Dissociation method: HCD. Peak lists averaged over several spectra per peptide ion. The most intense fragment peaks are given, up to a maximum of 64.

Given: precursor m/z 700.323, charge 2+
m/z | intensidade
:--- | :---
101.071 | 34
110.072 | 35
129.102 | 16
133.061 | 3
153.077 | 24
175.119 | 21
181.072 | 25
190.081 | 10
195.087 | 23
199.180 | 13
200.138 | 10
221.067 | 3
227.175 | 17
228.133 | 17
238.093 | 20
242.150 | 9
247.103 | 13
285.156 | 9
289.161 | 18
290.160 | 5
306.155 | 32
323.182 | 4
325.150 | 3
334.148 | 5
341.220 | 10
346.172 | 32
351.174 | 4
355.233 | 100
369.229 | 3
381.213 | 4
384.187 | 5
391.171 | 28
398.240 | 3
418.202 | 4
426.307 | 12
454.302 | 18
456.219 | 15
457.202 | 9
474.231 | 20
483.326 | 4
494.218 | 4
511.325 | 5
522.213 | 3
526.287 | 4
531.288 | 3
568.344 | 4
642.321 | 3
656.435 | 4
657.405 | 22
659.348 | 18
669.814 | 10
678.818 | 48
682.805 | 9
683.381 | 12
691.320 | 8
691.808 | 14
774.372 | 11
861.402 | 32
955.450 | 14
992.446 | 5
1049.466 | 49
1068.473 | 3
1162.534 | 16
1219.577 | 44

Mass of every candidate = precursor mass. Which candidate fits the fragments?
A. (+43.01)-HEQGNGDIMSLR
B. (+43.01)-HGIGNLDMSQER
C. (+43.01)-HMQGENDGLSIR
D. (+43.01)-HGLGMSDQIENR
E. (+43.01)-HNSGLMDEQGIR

Best fit: D
A count of matched b and y ions gives 3 for A, 8 for B, 3 for C, 14 for D and 3 for E.

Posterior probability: 0.99
Fragment annotation:
m/z 175.119: y1+
m/z 289.161: y2+
m/z 418.202: y3+
m/z 531.288: y4+
m/z 659.348: y5+
m/z 774.372: y6+
m/z 861.402: y7+
m/z 992.446: y8+
m/z 1049.466: y9+
m/z 1162.534: y10+
m/z 1219.577: y11+
m/z 181.072: b1+
m/z 238.093: b2+
m/z 351.174: b3+
m/z 642.321: y5-NH3+
m/z 153.077: a1+
m/z 323.182: a3+
m/z 691.320: parent-H2O++
m/z 691.808: parent-NH3++
m/z 228.133: internal-GLG
m/z 101.071: immonium Q
m/z 110.072: immonium H
m/z 290.160: y2+ isotope